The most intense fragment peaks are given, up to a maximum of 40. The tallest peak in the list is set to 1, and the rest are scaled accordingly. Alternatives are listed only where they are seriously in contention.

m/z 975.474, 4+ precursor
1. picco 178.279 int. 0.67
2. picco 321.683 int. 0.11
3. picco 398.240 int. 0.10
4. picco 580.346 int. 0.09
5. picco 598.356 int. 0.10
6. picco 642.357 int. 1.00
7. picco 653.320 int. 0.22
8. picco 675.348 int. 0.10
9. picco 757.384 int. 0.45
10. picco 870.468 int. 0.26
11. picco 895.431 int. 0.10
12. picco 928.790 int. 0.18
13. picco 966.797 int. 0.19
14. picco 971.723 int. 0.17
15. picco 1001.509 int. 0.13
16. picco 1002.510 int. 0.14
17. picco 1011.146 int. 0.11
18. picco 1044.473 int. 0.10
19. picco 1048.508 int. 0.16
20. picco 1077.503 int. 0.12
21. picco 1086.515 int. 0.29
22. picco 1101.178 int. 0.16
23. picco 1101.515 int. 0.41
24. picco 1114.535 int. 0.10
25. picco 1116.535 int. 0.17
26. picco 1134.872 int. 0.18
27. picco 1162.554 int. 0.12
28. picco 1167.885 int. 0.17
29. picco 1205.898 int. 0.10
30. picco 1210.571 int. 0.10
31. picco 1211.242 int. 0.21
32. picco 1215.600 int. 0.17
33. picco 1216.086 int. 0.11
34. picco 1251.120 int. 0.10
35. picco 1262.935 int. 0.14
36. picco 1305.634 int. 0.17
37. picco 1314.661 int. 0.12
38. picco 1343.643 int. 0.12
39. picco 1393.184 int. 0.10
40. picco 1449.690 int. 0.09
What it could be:
1. LGVQTVAVDSYEHAPAM[Oxidation]QVAHNSYVVDMLDPEQIR - high
Formula: C169H264N46O56S2; Calculated monoisotopic mass: 3897.8666 Da; Share of listed intensity explained: 62%; Backbone bonds with an ion: 12 of 34; Source protein: Formate-dependent phosphoribosylglycinamide formyltransferase (purT, P39771); Position in protein: 26-60; Order not fixed by the main ion series: L1-V3, T5-V6, D9-Y24, P31-R35
Fragment ions: y5 (642.357), y5^2+ (321.683), y6 (757.384), y7 (870.468), y8 (1001.509), y9 (1116.535), y10 (1215.600), y11 (1314.661), y27^3+ (1044.473), y28^3+ (1077.503), y29^3+ (1101.178), y31^3+ (1167.885), y32^3+ (1210.571), b4 (398.240), b6 (598.356), b25^3+ (895.431), b27^2+ (1449.690), b27^3+ (966.797), b30^3+ (1086.515), y18-18^2+ (1048.508), b6-18 (580.346), y8 M+1 (1002.510), y29^3+ M+1 (1101.515)

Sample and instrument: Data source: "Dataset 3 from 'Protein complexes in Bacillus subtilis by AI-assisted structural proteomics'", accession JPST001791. Sampled organism(s): Bacillus subtilis subsp. subtilis str. 168. Sample details: strain: 168; material: cells, soluble proteome; treatment: in-cell crosslinking with DSSO; extract: crosslinked peptides enriched by cation exchange and size exclusion chromatography. Digestion: trypsin. Source instrument: Orbitrap Fusion Lumos.